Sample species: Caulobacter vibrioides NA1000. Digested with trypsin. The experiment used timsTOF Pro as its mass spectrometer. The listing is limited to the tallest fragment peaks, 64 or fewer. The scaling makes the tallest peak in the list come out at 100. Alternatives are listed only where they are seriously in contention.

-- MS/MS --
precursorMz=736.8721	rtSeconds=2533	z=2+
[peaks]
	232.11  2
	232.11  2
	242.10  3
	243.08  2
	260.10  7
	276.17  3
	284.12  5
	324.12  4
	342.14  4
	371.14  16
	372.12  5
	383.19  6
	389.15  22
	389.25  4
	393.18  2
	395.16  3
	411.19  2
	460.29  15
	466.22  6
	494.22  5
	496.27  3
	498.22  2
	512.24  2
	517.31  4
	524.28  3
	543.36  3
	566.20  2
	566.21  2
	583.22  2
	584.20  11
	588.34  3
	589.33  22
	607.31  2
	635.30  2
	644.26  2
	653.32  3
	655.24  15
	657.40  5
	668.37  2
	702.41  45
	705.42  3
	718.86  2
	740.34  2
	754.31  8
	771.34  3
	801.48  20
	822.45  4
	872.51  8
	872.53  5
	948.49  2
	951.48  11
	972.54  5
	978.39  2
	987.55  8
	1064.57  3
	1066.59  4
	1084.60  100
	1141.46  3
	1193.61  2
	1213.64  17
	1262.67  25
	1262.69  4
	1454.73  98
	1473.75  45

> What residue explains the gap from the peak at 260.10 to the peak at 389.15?
Delta = 129.05; match: glutamate (E) (residue mass 129.04).

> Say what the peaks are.
y2 +TR 276.17
y3 +I 389.25
y4 +A 460.29
y5 +E 589.33
y6 +L 702.41
y7 +V 801.48
y8 +A 872.53
y9 +D 987.55
y10 +P 1084.60
y11 +E 1213.64
b2 +QM 260.10
b3 +E 389.15
b7 771.34
y10-H2O 1066.59
b2-H2O 242.10
b2-NH3 243.08
b3-H2O 371.14
b3-NH3 372.12
b5-H2O 583.22
b5-NH3 584.20
b6-NH3 655.24
b7-NH3 754.31
a2 232.11
int. PDA 284.12
int. PDAV 383.19
int. PDAVL 496.27

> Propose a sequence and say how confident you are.
QMEPDAVLEAITR (99%)

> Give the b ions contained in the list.
b2, b3 and b7.

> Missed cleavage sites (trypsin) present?
It has none.

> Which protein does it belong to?
2-isopropylmalate synthase (leuA, B8H607), residues 122 to 134.